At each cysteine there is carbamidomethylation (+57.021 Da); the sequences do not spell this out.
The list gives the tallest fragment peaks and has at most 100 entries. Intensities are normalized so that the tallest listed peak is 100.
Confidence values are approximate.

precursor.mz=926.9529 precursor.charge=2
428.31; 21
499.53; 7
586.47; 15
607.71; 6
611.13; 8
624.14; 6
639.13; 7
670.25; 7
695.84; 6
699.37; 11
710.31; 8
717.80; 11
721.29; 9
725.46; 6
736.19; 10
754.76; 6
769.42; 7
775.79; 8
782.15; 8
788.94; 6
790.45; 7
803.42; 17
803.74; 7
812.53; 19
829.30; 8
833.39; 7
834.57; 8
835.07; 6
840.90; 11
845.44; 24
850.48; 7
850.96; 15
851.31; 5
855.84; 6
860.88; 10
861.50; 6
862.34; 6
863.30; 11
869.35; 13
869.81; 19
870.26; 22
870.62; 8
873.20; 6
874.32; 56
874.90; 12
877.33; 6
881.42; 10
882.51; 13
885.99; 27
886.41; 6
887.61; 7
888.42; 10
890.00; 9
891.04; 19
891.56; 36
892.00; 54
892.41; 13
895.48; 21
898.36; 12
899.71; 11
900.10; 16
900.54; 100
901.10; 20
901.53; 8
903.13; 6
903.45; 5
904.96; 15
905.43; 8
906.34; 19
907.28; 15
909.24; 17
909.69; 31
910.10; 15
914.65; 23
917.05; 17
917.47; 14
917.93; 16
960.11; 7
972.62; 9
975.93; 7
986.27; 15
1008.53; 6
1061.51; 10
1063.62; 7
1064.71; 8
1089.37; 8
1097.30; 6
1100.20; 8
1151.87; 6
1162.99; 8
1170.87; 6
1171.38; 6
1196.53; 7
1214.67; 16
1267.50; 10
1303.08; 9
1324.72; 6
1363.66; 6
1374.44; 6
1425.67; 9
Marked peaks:
428.31 → y4
812.53 → y8
803.42 → y14^2+
1214.67 → y11
586.47 → y6
699.37 → y7
863.30 → b7-18
736.19 → b6-17
881.42 → b7
1267.50 → b10
972.62 → y9
1425.67 → b12
611.13 → a5
639.13 → b5
499.53 → y5
Proposed peptides:
1. SCFEDNKCLISAPALK - 99%
Modifications: only the fixed ones; Bond coverage: 8 of 15; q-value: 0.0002; Order taken from the database: S1-C2, F3-D5, N6-K7, P13-K16

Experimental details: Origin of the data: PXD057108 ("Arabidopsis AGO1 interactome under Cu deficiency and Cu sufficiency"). Biological source: Arabidopsis thaliana. Recorded for this sample: strain: Col-0; material: seedlings; time: 12 days growth; extract: Strep-Tactin affinity purification of TST-AGO1 complexes. Peptides were generated by digestion with trypsin. Note that the data were acquired on Orbitrap Fusion with CID fragmentation. Low-resolution MS/MS; allow 0.5 m/z on fragment masses.